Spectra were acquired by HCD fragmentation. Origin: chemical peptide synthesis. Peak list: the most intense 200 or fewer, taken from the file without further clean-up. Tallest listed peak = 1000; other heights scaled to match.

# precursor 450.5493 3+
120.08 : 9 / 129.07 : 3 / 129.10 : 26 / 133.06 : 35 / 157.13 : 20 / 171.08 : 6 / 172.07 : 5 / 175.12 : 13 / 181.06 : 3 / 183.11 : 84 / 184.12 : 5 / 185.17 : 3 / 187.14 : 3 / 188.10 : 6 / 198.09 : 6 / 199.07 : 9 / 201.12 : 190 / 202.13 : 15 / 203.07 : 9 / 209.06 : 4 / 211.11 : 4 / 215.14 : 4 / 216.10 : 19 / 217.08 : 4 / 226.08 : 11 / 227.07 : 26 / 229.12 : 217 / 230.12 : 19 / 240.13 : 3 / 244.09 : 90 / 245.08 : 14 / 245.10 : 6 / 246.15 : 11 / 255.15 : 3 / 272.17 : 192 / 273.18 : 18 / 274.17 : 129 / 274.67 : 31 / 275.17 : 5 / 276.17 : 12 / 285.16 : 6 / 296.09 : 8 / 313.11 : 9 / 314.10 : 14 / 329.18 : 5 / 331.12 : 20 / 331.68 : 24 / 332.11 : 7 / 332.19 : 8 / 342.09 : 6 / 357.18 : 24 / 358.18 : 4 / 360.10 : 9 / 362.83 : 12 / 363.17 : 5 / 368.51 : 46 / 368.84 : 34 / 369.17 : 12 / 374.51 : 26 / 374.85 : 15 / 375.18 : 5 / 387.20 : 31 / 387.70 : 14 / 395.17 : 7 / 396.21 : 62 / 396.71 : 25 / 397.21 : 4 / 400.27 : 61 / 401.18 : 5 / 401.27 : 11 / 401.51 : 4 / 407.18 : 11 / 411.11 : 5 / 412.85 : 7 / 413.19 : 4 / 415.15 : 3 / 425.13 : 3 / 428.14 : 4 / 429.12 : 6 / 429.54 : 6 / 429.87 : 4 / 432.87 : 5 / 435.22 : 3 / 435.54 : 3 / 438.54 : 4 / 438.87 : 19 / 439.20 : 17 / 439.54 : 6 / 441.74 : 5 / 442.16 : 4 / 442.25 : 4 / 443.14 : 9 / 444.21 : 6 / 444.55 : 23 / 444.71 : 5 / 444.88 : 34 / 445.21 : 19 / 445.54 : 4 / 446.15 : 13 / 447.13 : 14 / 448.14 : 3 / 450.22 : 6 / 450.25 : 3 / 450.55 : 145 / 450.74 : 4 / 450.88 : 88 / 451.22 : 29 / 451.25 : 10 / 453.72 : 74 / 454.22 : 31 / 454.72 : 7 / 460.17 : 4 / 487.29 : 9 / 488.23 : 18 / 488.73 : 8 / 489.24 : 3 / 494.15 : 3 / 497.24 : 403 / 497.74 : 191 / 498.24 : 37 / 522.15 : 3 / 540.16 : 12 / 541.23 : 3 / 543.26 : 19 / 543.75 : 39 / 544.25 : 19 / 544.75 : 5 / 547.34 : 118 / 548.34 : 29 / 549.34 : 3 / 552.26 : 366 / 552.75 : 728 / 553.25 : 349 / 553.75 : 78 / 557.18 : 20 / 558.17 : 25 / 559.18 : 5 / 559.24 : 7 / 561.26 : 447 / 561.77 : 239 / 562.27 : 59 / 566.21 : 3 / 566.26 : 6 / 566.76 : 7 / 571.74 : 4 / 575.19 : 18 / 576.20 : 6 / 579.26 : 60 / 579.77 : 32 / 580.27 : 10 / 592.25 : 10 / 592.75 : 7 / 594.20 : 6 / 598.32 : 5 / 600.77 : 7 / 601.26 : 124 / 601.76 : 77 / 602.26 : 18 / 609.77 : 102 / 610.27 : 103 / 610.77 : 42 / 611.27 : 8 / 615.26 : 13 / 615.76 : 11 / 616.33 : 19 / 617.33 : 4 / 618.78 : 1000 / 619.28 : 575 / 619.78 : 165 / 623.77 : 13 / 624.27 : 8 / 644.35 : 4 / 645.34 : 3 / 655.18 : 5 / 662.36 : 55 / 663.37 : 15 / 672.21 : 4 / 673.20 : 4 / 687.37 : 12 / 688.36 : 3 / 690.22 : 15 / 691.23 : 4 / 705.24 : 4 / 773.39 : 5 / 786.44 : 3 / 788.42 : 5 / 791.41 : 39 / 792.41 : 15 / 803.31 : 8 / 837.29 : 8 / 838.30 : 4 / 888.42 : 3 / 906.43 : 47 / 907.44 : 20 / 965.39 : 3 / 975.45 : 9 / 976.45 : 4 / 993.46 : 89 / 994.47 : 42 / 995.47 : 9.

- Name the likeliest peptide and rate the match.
    LDQSDEDFKPR (confidence 0.99)

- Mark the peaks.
  y1 (175.12) | y2 (272.17) | y3 (400.27) | y4 (547.34) | y4^2+ (274.17) | y5 (662.36) | y5^2+ (331.68) | y6 (791.41) | y6^2+ (396.21) | y7 (906.43) | y7^2+ (453.72) | y8 (993.46) | y8^2+ (497.24) | y9^2+ (561.26) | y9^3+ (374.51) | y10^2+ (618.78) | y10^3+ (412.85) | b2 (229.12) | b3 (357.18) | b4 (444.21) | b5 (559.24) | b7 (803.31) | y2-17 (255.15) | y5-18 (644.35) | y5-17 (645.34) | y6-18 (773.39) | y6-18^2+ (387.20) | y7-18 (888.42) | y8-18 (975.45) | y8-18^2+ (488.23) | y9-18^2+ (552.26) | y9-17^2+ (552.75) | y10-18^2+ (609.77) | y10-17^2+ (610.27) | b2-18 (211.11) | b5-18 (541.23) | b10-18^2+ (579.26) | a2 (201.12) | a3 (329.18) | parent-18^3+ (444.55) | parent-17^3+ (444.88) | parent^3+ (450.55) | internal-QS-28 (188.10) | internal-QS-18 (198.09) | internal-SD (203.07) | internal-QS (216.10) | internal-DE-28 (217.08) | internal-DE-18 (227.07) | internal-DQ (244.09) | internal-DE (245.08) | internal-FK (276.17) | internal-DQS-18 (313.11) | internal-SDE-18 (314.10) | internal-DQS (331.12) | internal-SDE (332.11) | internal-DED-18 (342.09) | internal-DED (360.10) | internal-DQSD (446.15) | internal-SDED (447.13) | internal-QSDE (460.17) | imm F (120.08) | a2 isotope (202.13) | b2 isotope (230.12) | internal-DQ isotope (245.10) | y2 isotope (273.18) | y4^2+ isotope (274.67) | y4^2+ 2nd isotope (275.17) | y5^2+ isotope (332.19) | b3 isotope (358.18) | y9^3+ isotope (374.85) | y9^3+ 2nd isotope (375.18) | y6-18^2+ isotope (387.70) | y6^2+ isotope (396.71) | y6^2+ 2nd isotope (397.21) | y3 isotope (401.27) | y10^3+ isotope (413.19) | parent-17^3+ isotope (445.21) | parent-17^3+ 2nd isotope (445.54) | internal-SDED isotope (448.14) | parent^3+ isotope (450.88) | parent^3+ 2nd isotope (451.22) | y7^2+ isotope (454.22) | y7^2+ 2nd isotope (454.72) | y8-18^2+ isotope (488.73) | y8-18^2+ 2nd isotope (489.24) | y8^2+ isotope (497.74) | y8^2+ 2nd isotope (498.24) | y4 isotope (548.34) | y4 2nd isotope (549.34) | y9-17^2+ isotope (553.25) | y9-17^2+ 2nd isotope (553.75) | y9^2+ isotope (561.77) | y9^2+ 2nd isotope (562.27) | b10-18^2+ isotope (579.77) | b10-18^2+ 2nd isotope (580.27) | y10-17^2+ isotope (610.77) | y10-17^2+ 2nd isotope (611.27) | y10^2+ isotope (619.28) | y10^2+ 2nd isotope (619.78) | y5 isotope (663.37) | y6 isotope (792.41) | y7 isotope (907.44) | y8-18 isotope (976.45) | y8 isotope (994.47) | y8 2nd isotope (995.47)